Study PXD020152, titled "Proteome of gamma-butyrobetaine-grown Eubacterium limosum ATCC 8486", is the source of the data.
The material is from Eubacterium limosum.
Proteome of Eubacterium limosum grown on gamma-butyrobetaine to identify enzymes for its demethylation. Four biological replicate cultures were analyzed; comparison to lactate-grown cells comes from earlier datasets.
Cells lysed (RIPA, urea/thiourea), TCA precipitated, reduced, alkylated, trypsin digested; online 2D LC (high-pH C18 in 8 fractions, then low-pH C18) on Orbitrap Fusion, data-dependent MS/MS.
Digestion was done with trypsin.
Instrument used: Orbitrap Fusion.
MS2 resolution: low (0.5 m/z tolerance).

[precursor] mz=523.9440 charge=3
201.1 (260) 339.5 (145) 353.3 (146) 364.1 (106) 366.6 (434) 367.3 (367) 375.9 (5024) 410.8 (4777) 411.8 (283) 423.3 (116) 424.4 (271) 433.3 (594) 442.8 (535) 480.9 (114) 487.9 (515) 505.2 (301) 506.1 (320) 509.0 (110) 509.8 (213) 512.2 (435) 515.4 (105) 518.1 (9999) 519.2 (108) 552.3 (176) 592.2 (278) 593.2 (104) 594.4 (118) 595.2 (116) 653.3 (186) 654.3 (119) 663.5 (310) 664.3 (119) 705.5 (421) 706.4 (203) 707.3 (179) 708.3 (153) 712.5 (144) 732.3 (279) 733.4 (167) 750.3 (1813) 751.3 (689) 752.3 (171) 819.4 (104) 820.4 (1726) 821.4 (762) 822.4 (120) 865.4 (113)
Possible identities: {"IIHIDIDPTEFEK": "99%"}
Modified residues: none | Monoisotopic mass: 1568.8086 Da | Precursor error: +1.0 ppm | Intensity explained: 81% | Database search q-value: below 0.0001 | Residues the ladder does not order: I1-D5, P8-T9, E10-K13
Peak labels: y6(2+) at 375.9, b7(2+) at 410.8, y7(2+) at 433.3, b9(2+) at 509.8, precursor-H2O(3+) at 518.1, b5 at 592.2, b5 M+1 at 593.2, y11-H2O(2+) at 663.5, b6 at 705.5, b6 M+1 at 706.4, y6-H2O at 732.3, y6-H2O M+1 at 733.4, y6 at 750.3, y6 M+1 at 751.3, b7 at 820.4, b7 M+1 at 821.4, y7 at 865.4